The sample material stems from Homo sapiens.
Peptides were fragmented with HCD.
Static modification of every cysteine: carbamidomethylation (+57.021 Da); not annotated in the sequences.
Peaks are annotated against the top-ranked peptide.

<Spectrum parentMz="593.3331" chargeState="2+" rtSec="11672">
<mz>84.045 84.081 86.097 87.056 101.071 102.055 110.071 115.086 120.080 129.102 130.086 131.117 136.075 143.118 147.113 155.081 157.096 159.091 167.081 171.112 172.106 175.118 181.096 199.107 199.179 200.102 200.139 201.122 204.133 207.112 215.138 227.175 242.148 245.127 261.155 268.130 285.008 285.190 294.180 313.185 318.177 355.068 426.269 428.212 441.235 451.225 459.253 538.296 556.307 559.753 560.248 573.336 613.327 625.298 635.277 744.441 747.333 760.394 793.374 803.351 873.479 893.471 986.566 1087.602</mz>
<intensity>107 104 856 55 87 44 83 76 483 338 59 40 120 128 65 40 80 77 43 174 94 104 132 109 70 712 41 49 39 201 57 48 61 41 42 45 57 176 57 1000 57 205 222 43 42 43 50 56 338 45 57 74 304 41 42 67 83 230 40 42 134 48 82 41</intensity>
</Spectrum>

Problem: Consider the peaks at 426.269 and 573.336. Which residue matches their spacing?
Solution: The spacing comes out at 147.067. That corresponds to phenylalanine (F), residue mass 147.068.

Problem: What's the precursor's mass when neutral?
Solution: The calculation (m/z − 1.00728) × 2 returns 1184.652 Da.

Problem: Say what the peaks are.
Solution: 147.113 is y(1) | 204.133 is y(2) | 459.253 is y(5) | 556.307 is y(6) | 613.327 is y(7) | 760.394 is y(8) | 873.479 is y(9) | 986.566 is y(10) | 200.102 is b(2) | 313.185 is b(3) | 426.269 is b(4) | 573.336 is b(5) | 129.102 is y(1)-H2O | 130.086 is y(1)-NH3 | 538.296 is y(6)-H2O | 172.106 is a(2) | 285.190 is a(3) | 155.081 is int. GP | 199.179 is int. LL-CO | 227.175 is int. LL | 318.177 is int. LFG | 84.081 is K-NH3 immonium | 86.097 is L/I immonium | 120.080 is F immonium

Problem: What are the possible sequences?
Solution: (carb)-GVLLFGPPGTGK, high, 99%

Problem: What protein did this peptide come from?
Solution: 26S proteasome regulatory subunit 7 (PSMC2, P35998), residues 211 to 222.

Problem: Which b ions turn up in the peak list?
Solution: b2, b3, b4 and b5.